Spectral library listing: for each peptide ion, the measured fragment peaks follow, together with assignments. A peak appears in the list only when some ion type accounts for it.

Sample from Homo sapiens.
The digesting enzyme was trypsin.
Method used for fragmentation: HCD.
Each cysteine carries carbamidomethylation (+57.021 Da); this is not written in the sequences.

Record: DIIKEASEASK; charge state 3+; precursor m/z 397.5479
129.103 : 843 <y1-H2O>
130.087 : 149 <y1-NH3>
147.114 : 222 <y1>
201.124 : 999 <a2>
229.119 : 150 <b2>
234.146 : 107 <y2>
305.183 : 146 <y3>
371.230 : 37 <internal IKE>
416.217 : 59 <y4-H2O>
416.709 : 59 <y8-NH3²⁺>
425.221 : 209 <y8²⁺>
434.226 : 73 <y4>
481.764 : 141 <y9²⁺>
521.259 : 91 <y5>
592.297 : 125 <y6>
703.331 : 85 <y7-H2O>
721.339 : 406 <y7>
849.432 : 67 <y8>
Assignment confidence: confident

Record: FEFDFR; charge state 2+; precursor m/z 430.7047
120.082 : 911 <imm. F>
158.094 : 24 <y1-NH3>
175.120 : 69 <y1>
235.110 : 13 <internal FD-CO>
249.125 : 548 <a2>
263.105 : 19 <internal FD>
277.120 : 177 <b2>
305.163 : 65 <y2-NH3>
322.190 : 999 <y2>
420.190 : 17 <y3-NH3>
437.217 : 98 <y3>
567.260 : 27 <y4-NH3>
584.287 : 503 <y4>
695.319 : 72 <y5-H2O>
713.331 : 276 <y5>
Assignment confidence: confident